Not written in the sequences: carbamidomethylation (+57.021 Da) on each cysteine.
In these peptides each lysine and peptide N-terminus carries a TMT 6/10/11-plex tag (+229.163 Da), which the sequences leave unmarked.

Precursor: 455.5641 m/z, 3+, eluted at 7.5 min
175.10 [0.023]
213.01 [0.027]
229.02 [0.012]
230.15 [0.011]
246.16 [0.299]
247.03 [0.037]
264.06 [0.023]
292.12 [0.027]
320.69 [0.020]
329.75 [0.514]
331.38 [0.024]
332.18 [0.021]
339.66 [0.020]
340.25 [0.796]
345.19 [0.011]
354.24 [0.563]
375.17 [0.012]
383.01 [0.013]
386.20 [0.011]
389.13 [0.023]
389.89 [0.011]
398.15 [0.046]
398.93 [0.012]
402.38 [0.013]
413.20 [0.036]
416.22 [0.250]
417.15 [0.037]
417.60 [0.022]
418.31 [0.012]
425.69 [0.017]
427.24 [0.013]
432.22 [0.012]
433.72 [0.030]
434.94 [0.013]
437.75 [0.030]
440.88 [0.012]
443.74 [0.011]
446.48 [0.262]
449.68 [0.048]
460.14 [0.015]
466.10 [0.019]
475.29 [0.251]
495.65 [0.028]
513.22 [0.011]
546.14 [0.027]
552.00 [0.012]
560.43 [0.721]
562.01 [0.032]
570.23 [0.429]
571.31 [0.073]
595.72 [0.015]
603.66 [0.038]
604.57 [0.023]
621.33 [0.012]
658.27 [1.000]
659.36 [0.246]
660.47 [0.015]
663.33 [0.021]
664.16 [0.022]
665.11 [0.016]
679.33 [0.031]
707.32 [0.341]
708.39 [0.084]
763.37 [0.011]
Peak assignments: y1 at 175.10 | y2 at 246.16 | y6++ at 329.75 | b5++ at 354.24 | b2 at 416.22 | b2 isotope at 417.15 | y9++ at 475.29 | b8++ at 495.65 | b9++ at 560.43 | b4 at 570.23 | b4 isotope at 571.31 | y6 at 658.27 | y6 isotope at 659.36 | b5 at 707.32 | b5 isotope at 708.39
Hits:
1. GEPGHPDAEAR (very strong)
PTMs: only the fixed ones | Chemical formula: C54[13C]4H90N17[15N]O20 | Theoretical neutral mass: 1363.6683 Da | Mass error: +1.6 ppm | Intensity explained: 71% | Backbone bonds with an ion: 6 of 10 | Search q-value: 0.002 | From protein: D-galactose/methyl-galactoside binding periplasmic protein MglB (mglB, P0AEE5) | Position in protein: 171-181 | Species: Escherichia coli | Residues the ladder does not order: G1-E2, P3-G4, P6-A8

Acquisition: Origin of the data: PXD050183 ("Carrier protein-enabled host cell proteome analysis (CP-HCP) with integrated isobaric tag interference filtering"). The material is from Escherichia coli. Recorded for this sample: strain: DH5-alpha; material: cell lysate digest; medium: LB broth. Enzyme used for proteolysis: trypsin. Setup: Orbitrap Fusion, CID. The fragment scans are low resolution (about ±0.5 m/z).